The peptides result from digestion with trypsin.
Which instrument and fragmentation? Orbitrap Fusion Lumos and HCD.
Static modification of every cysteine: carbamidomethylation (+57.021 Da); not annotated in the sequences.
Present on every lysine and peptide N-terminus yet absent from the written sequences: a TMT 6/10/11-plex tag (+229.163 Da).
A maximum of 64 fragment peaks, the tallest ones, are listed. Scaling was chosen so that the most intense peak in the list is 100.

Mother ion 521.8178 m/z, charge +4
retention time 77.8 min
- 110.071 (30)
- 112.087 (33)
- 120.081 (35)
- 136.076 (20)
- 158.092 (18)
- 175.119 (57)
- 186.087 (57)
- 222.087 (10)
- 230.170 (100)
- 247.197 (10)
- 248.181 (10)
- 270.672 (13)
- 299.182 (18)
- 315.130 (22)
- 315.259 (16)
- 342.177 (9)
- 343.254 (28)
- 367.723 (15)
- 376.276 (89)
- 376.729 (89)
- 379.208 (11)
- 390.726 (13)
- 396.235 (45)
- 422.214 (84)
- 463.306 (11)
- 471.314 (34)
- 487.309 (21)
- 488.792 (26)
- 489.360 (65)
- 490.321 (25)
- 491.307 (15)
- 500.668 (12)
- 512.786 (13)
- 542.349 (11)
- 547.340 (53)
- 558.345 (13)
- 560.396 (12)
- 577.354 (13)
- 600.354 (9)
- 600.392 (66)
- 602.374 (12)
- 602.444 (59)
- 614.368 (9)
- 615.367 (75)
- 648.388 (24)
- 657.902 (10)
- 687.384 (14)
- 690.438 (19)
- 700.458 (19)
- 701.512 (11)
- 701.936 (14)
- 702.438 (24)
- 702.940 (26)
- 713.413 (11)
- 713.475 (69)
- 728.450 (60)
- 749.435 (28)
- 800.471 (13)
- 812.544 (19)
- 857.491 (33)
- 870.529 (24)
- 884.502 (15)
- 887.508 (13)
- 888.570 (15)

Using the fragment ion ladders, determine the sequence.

The uncharged mass of the precursor at m/z 521.8178 (4+) is 2083.242 Da.

We read the y series from the C-terminus, starting from water plus a proton (19.018):
y1 376.276: +357.258 = K(+229.16)
y2 489.360: +113.084 = L/I
y3 602.444: +113.084 = L/I
y4 701.512: +99.068 = V
Spacing between the final y ion and MH+: 1382.74 = a gap (residues unknown)

Starting from a proton (1.007), the b series reads from the N-terminus:
b1 343.254: +342.247 = L/I with the terminal +229.16
b2 471.314: +128.060 = Q
b3 558.345: +87.031 = S
b4 615.367: +57.022 = G
b5 728.450: +113.083 = L/I
b6 857.491: +129.041 = E

Joining the ladders at b 857.491 and y 701.512: 526.25 = a gap (residues unknown)

Reading, N- to C-terminus: LQSGLE[526.25 Da]VLLK (unresolved stretches are given as masses). Mass does not tell L from I, so L stands for either.

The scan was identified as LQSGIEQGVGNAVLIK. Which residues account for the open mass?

526.25: QGVGNA, 526.250 by calculation
Whole peptide: calculated 2083.241 Da, measured 2083.242.

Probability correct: 99%
Explained peaks:
230.170 → whole tag
315.130 → internal EQG
315.259 → a(1)
342.177 → internal QGVG
343.254 → b(1)
376.276 → y(1)
471.314 → b(2)
489.360 → y(2)
558.345 → b(3)
602.444 → y(3)
615.367 → b(4)
700.458 → a(5)
701.512 → y(4)
728.450 → b(5)
857.491 → b(6)